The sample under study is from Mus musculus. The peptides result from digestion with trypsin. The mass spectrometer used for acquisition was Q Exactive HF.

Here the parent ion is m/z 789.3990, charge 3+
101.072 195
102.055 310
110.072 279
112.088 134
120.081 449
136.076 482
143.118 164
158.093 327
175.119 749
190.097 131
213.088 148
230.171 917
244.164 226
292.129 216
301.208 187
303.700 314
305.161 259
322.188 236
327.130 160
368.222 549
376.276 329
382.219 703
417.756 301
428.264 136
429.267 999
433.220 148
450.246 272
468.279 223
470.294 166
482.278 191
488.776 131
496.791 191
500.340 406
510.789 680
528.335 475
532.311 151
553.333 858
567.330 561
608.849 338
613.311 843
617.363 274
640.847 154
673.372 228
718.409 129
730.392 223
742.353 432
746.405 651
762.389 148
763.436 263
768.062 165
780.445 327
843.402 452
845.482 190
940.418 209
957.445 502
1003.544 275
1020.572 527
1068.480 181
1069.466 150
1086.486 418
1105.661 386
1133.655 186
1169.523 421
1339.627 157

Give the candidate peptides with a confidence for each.
(tmt)-TRFEVTGLM(ox)ENTEYQFR
Estimated confidence: 99%

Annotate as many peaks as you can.
101.072 = imm Q | 102.055 = imm E | 112.088 = imm R-NH3 | 120.081 = imm F | 136.076 = imm Y | 158.093 = y1-NH3 | 175.119 = y1 | 230.171 = intact tag | 244.164 = b2(2+) | 292.129 = internal YQ | 305.161 = y2-NH3 | 322.188 = y2 | 382.219 = b4(2+) | 433.220 = y3-NH3 | 450.246 = y3 | 470.294 = b2-NH3 | 482.278 = b6(2+) | 510.789 = b7(2+) | 567.330 = b8(2+) | 613.311 = y4 | 617.363 = b3-NH3 | 640.847 = b9(2+) | 742.353 = y5 | 746.405 = b4-NH3 | 762.389 = b11(2+) | 763.436 = b4 | 768.062 = precursor-CH4SO(3+) | 843.402 = y6 | 845.482 = b5-NH3 | 957.445 = y7 | 1003.544 = b7-NH3 | 1020.572 = b7 | 1068.480 = y8-H2O | 1069.466 = y8-NH3 | 1086.486 = y8 | 1105.661 = a8 | 1133.655 = b8 | 1169.523 = y9-CH4SO | 1339.627 = y11-CH4SO

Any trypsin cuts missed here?
The enzyme failed to cut after R2, giving a count of 1.